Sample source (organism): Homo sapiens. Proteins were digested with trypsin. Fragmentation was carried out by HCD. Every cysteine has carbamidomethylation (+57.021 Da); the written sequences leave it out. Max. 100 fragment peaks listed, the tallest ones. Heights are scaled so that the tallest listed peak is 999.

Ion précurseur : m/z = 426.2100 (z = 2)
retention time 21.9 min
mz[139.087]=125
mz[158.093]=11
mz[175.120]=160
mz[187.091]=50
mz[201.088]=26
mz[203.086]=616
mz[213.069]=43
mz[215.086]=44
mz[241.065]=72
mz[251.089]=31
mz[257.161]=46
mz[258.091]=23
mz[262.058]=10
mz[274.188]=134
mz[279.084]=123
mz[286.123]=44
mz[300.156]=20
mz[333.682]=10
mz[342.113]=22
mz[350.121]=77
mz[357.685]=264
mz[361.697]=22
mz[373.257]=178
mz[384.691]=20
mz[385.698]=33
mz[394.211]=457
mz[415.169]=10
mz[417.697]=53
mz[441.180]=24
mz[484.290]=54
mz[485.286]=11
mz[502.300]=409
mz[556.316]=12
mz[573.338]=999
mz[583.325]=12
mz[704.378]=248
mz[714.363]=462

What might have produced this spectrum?
M[+15.9949]MAEVVR [95%]

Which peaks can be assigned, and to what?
{"175.120": "y1", "274.188": "y2", "373.257": "y3", "502.300": "y4", "573.338": "y5", "704.378": "y6", "279.084": "b2", "350.121": "b3", "158.093": "y1-NH3", "257.161": "y2-NH3", "484.290": "y4-H2O", "556.316": "y5-NH3", "215.086": "b2-CH4SO", "286.123": "b3-CH4SO", "415.169": "b4-CH4SO", "251.089": "a2", "394.211": "p-CH4SO++", "417.697": "p-NH3++", "201.088": "int(AE)", "203.086": "int(MA)", "300.156": "int(AEV)"}

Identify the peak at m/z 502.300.
It is y4 at m/z 502.300: the last 4 residues (EVVR), charge 1+.

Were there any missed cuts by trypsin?
Zero.

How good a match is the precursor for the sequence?
Calculated m/z: 426.2093; error: +1.6 ppm.